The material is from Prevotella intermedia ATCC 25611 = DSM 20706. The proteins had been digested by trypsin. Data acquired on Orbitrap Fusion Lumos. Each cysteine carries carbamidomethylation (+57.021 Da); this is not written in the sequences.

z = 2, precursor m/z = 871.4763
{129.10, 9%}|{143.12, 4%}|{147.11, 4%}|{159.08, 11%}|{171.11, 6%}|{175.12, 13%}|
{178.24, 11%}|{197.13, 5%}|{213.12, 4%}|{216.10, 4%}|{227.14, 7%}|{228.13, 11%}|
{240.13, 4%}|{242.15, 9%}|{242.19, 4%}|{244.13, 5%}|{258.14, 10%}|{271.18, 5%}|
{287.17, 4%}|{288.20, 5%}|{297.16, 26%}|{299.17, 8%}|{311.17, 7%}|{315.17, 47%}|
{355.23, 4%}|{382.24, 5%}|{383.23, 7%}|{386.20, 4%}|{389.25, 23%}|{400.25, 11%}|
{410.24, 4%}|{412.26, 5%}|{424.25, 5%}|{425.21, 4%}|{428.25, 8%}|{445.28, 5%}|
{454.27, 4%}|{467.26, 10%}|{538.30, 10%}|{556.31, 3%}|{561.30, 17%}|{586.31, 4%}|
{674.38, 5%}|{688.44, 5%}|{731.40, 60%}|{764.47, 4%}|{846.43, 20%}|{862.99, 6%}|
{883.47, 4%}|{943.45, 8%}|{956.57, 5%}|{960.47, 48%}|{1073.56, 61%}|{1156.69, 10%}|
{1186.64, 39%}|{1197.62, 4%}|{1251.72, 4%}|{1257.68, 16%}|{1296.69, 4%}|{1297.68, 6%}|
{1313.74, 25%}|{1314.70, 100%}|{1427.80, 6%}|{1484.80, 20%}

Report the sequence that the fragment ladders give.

Neutral mass 1740.938 Da (precursor m/z 871.4763, 2+).

y ladder (C-terminus first), start = water + proton (19.018):
y1 175.12: +156.10 = R
y2 288.20: +113.08 = L/I
y3 389.25: +101.05 = T
y5 561.30: +172.05 = a mass that would fit D + G
y6 674.38: +113.08 = L/I
y7 731.40: +57.02 = G
y8 846.43: +115.03 = D
y9 960.47: +114.04 = N
y10 1073.56: +113.09 = L/I
y11 1186.64: +113.08 = L/I
y12 1257.68: +71.04 = A
y13 1314.70: +57.02 = G
y14 1427.80: +113.10 = L/I
y15 1484.80: +57.00 = G
What is left from the last y ion to MH+: 257.15 = a mass that would fit E + K, or R + T

Series: b; read from: N-terminus; start: a proton (1.007):
b2 159.08: +158.07 = a mass that would fit A + S, or G + T
b3 258.14: +99.06 = V
b4 315.17: +57.03 = G
b5 428.25: +113.08 = L/I
b 556.31: +128.06 = a mass that would fit Q, or A + G

Partial sequence: [gap 158.07]VGLGALLNDGL[gap 172.05]TLR. L stands for leucine or isoleucine, which have the same mass.

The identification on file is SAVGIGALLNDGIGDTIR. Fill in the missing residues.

158.07: SA, 158.069 by calculation
172.05: GD, 172.048 by calculation
Total: 1740.937 Da calculated, 1740.938 Da from the precursor.

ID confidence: confident
Ions assigned:
| m/z | ion |
|---|---|
| 143.12 | int AV-CO |
| 159.08 | b2+ |
| 171.11 | int AV |
| 175.12 | y1+ |
| 228.13 | int LN |
| 240.13 | b3-H2O+ |
| 242.15 | int IGA |
| 258.14 | b3+ |
| 271.18 | y2-NH3+ |
| 287.17 | a4+ |
| 288.20 | y2+ |
| 297.16 | b4-H2O+ |
| 299.17 | int GIGA |
| 315.17 | b4+ |
| 355.23 | int IGAL |
| 389.25 | y3+ |
| 400.25 | a5+ |
| 410.24 | b5-H2O+ |
| 412.26 | int ALLN |
| 428.25 | b5+ |
| 467.26 | b6-H2O+ |
| 538.30 | b7-H2O+ |
| 556.31 | b7+ |
| 561.30 | y5+ |
| 674.38 | y6+ |
| 731.40 | y7+ |
| 764.47 | b9-H2O+ |
| 846.43 | y8+ |
| 943.45 | y9-NH3+ |
| 960.47 | y9+ |
| 1073.56 | y10+ |
| 1186.64 | y11+ |
| 1257.68 | y12+ |
| 1296.69 | y13-H2O+ |
| 1297.68 | y13-NH3+ |
| 1314.70 | y13+ |
| 1427.80 | y14+ |
| 1484.80 | y15+ |